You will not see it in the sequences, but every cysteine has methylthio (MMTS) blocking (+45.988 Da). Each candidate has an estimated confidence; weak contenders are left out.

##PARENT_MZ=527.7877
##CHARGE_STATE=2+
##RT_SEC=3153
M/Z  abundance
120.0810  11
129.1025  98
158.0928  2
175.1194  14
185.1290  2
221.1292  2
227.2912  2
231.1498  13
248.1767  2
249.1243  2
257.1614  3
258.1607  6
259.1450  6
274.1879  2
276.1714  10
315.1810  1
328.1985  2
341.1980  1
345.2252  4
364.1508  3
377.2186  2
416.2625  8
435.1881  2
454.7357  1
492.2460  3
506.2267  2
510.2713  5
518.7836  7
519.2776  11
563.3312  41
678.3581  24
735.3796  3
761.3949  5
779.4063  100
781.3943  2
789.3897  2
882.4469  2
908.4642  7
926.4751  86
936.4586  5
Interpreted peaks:
mz,ion
175.1194,y1
274.1879,y2
345.2252,y3
416.2625,y4
563.3312,y5
678.3581,y6
779.4063,y7
926.4751,y8
276.1714,b2
377.2186,b3
492.2460,b4
781.3943,b7
158.0928,y1-NH3
257.1614,y2-NH3
328.1985,y3-NH3
761.3949,y7-H2O
908.4642,y8-H2O
454.7357,y8-H2O(2+)
258.1607,b2-H2O
259.1450,b2-NH3
248.1767,a2
518.7836,prec-H2O(2+)
519.2776,prec-NH3(2+)
221.1292,internal FT-CO
249.1243,internal FT
364.1508,internal FTD
435.1881,internal TDFA
120.0810,F immonium
Interpretation: KFTDFAAVR - 0.99
Modifications: none
Molecular formula: C49H75N13O13
Share of listed intensity explained: 73%
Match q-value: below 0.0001
Order not fixed by the main ion series: none

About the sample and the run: The sample was obtained from Arabidopsis thaliana. Recorded for this sample: strain: Col-0; material: seedlings, 7-day-old; extract: streptavidin pull-down of biotinylated proteins, on-bead trypsin digest. Protein digestion was performed with trypsin. Fragmentation was carried out by HCD, with Orbitrap Exploris 480 as the instrument.